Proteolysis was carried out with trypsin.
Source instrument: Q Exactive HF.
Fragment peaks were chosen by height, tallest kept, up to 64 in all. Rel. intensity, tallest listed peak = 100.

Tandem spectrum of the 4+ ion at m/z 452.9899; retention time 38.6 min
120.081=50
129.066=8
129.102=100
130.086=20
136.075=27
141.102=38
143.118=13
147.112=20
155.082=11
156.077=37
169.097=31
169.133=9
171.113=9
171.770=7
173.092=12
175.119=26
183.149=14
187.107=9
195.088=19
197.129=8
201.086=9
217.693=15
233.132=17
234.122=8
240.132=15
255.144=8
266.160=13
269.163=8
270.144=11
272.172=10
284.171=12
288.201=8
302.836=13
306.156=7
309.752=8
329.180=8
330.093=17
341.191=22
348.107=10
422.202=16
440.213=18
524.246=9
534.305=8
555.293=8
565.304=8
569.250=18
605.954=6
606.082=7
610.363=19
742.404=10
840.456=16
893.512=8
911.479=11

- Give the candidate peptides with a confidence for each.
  {"EAKEEITPATEGVLGHK": 0.99}

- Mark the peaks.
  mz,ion
147.112,y1+
284.171,y2+
341.191,y3+
610.363,y6+
840.456,y8+
911.479,y9+
555.293,y11++
201.086,b2+
329.180,b3+
129.102,y1-H2O+
130.086,y1-NH3+
266.160,y2-H2O+
440.213,b4-H2O+
569.250,b5-H2O+
173.092,a2+
270.144,int(TPA)

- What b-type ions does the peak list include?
  b2 and b3.